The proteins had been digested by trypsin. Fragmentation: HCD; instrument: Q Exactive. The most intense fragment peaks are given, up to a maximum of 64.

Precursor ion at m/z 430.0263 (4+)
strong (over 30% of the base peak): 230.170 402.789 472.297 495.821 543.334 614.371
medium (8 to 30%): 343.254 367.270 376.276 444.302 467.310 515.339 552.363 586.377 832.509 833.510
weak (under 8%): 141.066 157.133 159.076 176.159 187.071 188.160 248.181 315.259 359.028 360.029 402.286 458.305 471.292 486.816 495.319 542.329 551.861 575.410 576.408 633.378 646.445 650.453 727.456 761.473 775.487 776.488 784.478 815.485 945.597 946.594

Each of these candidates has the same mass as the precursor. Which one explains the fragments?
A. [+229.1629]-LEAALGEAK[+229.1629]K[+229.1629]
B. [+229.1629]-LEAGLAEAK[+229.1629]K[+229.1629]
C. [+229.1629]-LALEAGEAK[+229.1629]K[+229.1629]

A, peptide [+229.1629]-LEAALGEAK[+229.1629]K[+229.1629].

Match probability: 99%
Annotation: 159.076 = internal-GE-CO, 187.071 = internal-GE, 230.170 = tag ion, 315.259 = a1, 343.254 = b1, 367.270 = y2++, 376.276 = y1, 402.789 = y3++, 444.302 = a2, 458.305 = y4-H2O++, 467.310 = y4++, 472.297 = b2, 486.816 = y5-H2O++, 495.821 = y5++, 515.339 = a3, 543.334 = b3, 552.363 = y6++, 586.377 = a4, 614.371 = b4, 727.456 = b5, 784.478 = b6